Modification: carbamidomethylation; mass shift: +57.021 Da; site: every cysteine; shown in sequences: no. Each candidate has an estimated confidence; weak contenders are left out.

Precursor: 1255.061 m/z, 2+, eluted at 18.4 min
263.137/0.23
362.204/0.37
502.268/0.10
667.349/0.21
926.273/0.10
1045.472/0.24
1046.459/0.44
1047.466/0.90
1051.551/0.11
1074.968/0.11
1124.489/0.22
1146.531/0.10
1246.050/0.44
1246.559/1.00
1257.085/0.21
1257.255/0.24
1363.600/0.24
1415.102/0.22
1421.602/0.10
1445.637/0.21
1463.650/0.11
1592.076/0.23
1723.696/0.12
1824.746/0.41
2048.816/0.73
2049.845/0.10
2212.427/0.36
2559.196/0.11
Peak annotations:
502.268 → y_4
1046.459 → y_9
1723.696 → y_16
1824.746 → y_17 +T
2048.816 → y_19 +SH
263.137 → b_2 +YV
362.204 → b_3 +V
1463.650 → b_14
667.349 → b_6-18
1445.637 → b_14-18
1246.050 → precursor-18^2
1246.559 → precursor-18^2 isotope
Peptide call: YVVVSHTAGSSCNTPASCQ(deam)QQAR (likely, 70%); YVVVSHTAGSSCNTPASCQQ(deam)QAR (unlikely, 5%); YVVVSHTAGSSCNTPASCQQQ(deam)AR (unlikely, 5%)
Localization is not certain.

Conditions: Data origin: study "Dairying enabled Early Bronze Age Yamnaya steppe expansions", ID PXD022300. Conditions of this sample: organism: Homo sapiens; material: dental calculus (ancient). Protease used: trypsin. Acquired on Q Exactive HF.